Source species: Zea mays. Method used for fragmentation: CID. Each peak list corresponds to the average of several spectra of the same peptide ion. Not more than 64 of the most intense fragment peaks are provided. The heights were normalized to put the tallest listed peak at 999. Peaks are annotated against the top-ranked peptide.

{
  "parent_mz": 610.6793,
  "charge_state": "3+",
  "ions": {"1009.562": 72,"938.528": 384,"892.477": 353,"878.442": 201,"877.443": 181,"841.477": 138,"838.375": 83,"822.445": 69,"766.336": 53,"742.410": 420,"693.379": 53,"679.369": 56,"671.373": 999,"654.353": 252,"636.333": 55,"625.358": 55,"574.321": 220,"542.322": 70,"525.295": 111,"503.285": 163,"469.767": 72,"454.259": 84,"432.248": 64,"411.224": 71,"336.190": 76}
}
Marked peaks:
- y4, 432.25
- y5, 503.29
- y6, 574.32
- y7, 671.37
- y7++, 336.19
- y8, 742.41
- y9, 841.48
- y10, 938.53
- y10++, 469.77
- y11, 1009.56
- b5, 454.26
- b6, 525.30
- b10, 892.48
- y7-NH3, 654.35
- y18-H2O++, 822.45
Likeliest peptide: APATLAQPAAPVAPAASVAR
How sure: secure
Competing matches: -
Mods: none | Monoisotopic mass: 1829.0159 Da | Cleavages seen: 10 of 19 | Stretches of unproven order: A1-L5, Q7-A9, S17-R20